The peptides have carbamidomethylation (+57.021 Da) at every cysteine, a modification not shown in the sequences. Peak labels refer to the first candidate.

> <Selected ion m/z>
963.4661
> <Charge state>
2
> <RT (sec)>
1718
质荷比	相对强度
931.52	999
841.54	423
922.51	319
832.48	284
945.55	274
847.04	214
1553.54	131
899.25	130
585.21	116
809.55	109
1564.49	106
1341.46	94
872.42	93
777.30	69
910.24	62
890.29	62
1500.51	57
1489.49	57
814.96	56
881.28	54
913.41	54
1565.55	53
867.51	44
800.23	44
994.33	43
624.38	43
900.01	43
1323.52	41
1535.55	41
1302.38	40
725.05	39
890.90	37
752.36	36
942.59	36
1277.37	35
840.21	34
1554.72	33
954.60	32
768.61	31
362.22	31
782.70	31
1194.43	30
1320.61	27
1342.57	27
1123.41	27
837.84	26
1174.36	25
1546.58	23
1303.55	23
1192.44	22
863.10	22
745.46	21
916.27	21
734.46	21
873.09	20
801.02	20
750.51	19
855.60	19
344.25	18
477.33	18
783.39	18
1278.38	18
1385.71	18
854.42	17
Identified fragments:
b5: 585.21
y6: 752.36
y13 2+: 777.30
y14-H2O 2+: 832.48
y14 2+: 841.54
b14 2+: 847.04
y7: 881.28
y15 2+: 899.25
y8: 994.33
y9: 1123.41
b10: 1174.36
y10: 1194.43
b11: 1302.38
b11 13C: 1303.55
y11-H2O: 1323.52
y11: 1341.46
y11 13C: 1342.57
y13-H2O: 1535.55
b13-H2O: 1546.58
y13: 1553.54
y13 13C: 1554.72
b13: 1564.49
b13 13C: 1565.55
Ranked matches:
1. [Acetyl]-SDKPDM[Oxidation]AEIEKFDKSK	almost certain, 99%
Modified residues: acetylation on the N-terminus and oxidation on M6
Elemental formula: C82H132N20O31S
Monoisotopic mass: 1924.9088 Da
Precursor error: +4.6 ppm
Intensity explained: 41%
Source protein: Thymosin beta-4 (TMSB4X, P62328)
Precursor neutral mass: 1924.918 Da

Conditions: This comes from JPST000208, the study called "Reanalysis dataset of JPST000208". Biological source: Homo sapiens. Conditions of this sample: material: cultured cells; health: colorectal cancer; mixed cell lines: SW480 (non-metastatic) and SW620 (metastatic). Proteins were digested with trypsin. MS used: LTQ Orbitrap Velos. The fragment scans are low resolution (about ±0.5 m/z).